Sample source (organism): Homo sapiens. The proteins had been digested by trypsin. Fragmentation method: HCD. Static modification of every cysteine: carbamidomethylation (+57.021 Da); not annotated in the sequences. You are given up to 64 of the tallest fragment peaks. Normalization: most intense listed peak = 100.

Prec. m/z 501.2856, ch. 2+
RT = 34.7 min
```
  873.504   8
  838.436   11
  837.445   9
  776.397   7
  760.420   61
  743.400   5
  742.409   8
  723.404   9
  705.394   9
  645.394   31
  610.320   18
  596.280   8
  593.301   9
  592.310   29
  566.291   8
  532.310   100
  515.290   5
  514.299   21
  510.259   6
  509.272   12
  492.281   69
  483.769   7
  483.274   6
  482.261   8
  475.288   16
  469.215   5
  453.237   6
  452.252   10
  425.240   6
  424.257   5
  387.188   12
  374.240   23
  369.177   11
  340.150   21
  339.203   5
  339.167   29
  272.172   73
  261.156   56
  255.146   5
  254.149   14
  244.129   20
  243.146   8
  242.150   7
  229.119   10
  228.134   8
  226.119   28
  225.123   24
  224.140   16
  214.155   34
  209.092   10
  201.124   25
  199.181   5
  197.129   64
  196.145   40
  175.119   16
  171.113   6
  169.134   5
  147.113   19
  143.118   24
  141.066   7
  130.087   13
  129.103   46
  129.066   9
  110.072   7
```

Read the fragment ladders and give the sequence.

Precursor: m/z 501.2856; charge: 2+; neutral mass: 1000.557 Da.

y ladder from the C-terminus, baseline water + proton = 19.018:
y1 147.113: +128.095 = K
y2 261.156: +114.043 = N
y3 374.240: +113.084 = L/I
y4 475.288: +101.048 = T
y5 532.310: +57.022 = G
y6 645.394: +113.084 = L/I
y7 760.420: +115.026 = D
y8 873.504: +113.084 = L/I
From the last y ion up to MH+: 128.06 = Q

Peptide matched to the spectrum: QLDLGTLNK, computed mass 1000.555 Da. These steps cannot tell L from I.

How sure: high, 99%
Peak identities: 532.310 (y5) | 492.281 (parent-H2O++) | 760.420 (y7) | 261.156 (y2) | 129.103 (y1-H2O) | 214.155 (a2) | 645.394 (y6) | 339.167 (b3-H2O) | 201.124 (int LD-CO) | 143.118 (int LG-CO) | 225.123 (b2-NH3) | 374.240 (y3) | 340.150 (b3-NH3) | 514.299 (y5-H2O) | 244.129 (y2-NH3) | 147.113 (y1) | 610.320 (b6-H2O) | 475.288 (y4) | 224.140 (b2-H2O) | 130.087 (y1-NH3) | 387.188 (int DLGT) | 509.272 (b5-H2O) | 838.436 (b8-NH3) | 229.119 (int LD) | 452.252 (b4-H2O) | 723.404 (b7-H2O) | 837.445 (b8-H2O) | 873.504 (y8) | 228.134 (int LN) | 742.409 (y7-H2O) | 243.146 (y2-H2O) | 242.150 (b2) | 171.113 (int LG) | 453.237 (b4-NH3) | 510.259 (b5-NH3) | 743.400 (y7-NH3)